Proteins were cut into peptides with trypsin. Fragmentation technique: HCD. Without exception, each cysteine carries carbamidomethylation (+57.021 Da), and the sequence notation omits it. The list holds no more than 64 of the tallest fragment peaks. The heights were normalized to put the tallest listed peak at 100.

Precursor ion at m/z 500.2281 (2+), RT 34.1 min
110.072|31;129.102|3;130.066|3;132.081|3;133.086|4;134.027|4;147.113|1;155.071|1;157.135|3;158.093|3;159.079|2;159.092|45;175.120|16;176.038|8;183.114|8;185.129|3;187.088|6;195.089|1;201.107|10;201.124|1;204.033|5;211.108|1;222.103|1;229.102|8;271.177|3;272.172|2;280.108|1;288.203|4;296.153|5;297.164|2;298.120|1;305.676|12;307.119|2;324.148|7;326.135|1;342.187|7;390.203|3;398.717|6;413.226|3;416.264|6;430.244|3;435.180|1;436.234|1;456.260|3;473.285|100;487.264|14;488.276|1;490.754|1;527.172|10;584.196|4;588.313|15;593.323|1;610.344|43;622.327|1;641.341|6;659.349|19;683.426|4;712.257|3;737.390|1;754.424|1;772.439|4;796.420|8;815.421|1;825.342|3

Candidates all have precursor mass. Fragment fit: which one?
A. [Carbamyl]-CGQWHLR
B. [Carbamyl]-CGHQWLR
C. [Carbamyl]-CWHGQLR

C. Matches among the b and y ions: 6 for A, 6 for B and 12 for C.

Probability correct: 0.90
Fragment matches: 175.12 -> y1 | 288.20 -> y2 | 416.26 -> y3 | 473.29 -> y4 | 610.34 -> y5 | 305.68 -> y5²⁺ | 796.42 -> y6 | 398.72 -> y6²⁺ | 527.17 -> b3 | 584.20 -> b4 | 712.26 -> b5 | 825.34 -> b6 | 158.09 -> y1-NH3 | 271.18 -> y2-NH3 | 456.26 -> y4-NH3 | 593.32 -> y5-NH3 | 297.16 -> y5-NH3²⁺ | 390.20 -> y6-NH3²⁺ | 195.09 -> internal HG | 296.15 -> internal WH-CO | 324.15 -> internal WH | 436.23 -> internal HGQL | 110.07 -> Imm-H | 159.09 -> Imm-W